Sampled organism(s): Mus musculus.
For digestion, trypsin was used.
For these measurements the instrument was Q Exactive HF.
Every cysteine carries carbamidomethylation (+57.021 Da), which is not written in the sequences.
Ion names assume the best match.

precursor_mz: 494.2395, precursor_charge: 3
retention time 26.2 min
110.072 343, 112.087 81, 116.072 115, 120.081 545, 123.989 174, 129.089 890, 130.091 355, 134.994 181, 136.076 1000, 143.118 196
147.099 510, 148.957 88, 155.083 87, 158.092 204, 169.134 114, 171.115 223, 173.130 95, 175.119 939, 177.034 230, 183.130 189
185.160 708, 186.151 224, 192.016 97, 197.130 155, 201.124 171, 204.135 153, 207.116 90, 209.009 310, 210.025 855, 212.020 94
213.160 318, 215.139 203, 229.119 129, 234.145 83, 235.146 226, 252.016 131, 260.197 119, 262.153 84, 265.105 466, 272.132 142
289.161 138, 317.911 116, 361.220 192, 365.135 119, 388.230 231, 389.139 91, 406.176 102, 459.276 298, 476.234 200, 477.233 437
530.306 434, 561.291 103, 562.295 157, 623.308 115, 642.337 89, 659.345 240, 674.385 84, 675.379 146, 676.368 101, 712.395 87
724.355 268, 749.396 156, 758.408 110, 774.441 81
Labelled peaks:
  175.12 y1 +R
  289.16 y2 +N
  388.23 y3 +V
  459.28 y4 +A
  530.31 y5 +A
  659.35 y6 +E
  758.41 y7 +V
  406.18 b3 +QNY
  158.09 y1-NH3
  272.13 y2-NH3
  389.14 b3-NH3
  112.09 imm(R-NH3)
  136.08 imm(Y)
Potential peptides:
- QNYSTEVEAAVNR | 0.99
PTMs: none; Chemical formula: C61H97N19O24; Calculated monoisotopic mass: 1479.6954 Da; Explained intensity: 26%; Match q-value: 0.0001; Precursor neutral mass: 1479.697 Da